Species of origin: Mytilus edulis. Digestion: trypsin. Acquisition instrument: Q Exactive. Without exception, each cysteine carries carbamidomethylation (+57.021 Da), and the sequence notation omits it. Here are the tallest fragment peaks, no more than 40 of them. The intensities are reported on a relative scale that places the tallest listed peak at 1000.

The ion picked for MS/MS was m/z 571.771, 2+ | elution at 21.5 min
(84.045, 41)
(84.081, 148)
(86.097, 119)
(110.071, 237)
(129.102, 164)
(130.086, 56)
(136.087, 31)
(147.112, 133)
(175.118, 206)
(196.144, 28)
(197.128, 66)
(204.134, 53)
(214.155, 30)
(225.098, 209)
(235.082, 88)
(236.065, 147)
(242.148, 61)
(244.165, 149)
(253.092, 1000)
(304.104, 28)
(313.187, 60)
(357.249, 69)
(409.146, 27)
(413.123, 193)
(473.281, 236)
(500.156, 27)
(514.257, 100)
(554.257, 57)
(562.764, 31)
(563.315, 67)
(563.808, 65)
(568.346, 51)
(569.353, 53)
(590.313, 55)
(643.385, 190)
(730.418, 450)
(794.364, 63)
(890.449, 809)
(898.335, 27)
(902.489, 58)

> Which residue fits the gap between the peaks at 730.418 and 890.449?
The gap is 160.031, which matches cysteine (C) with carbamidomethylation, residue mass 160.031.

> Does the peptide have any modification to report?
None.

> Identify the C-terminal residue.
R, arginine.

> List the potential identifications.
{"DHCSAVGAVAR": 0.99}

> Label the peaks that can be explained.
110.071 is immonium H | 175.118 is y1 | 225.098 is a2 | 235.082 is b2-H2O | 242.148 is internal-AVA | 253.092 is b2 | 413.123 is b3 | 473.281 is y5 | 500.156 is b4 | 514.257 is y10++ | 562.764 is p-H2O++ | 643.385 is y7 | 730.418 is y8 | 890.449 is y9

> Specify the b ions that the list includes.
b2, b3 and b4.

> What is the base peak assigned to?
The signal at m/z 253.092 corresponds to b2, namely the first 2 residues (DH), charge 1+.

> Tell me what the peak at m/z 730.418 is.
At m/z 730.418 the ion is y8, which denotes the last 8 residues (SAVGAVAR), charge 1+.

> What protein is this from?
PLXNA (MEDL_46096, A0A8S3TIR9), residues 857 to 867; it is shared, with other genes numbering 1.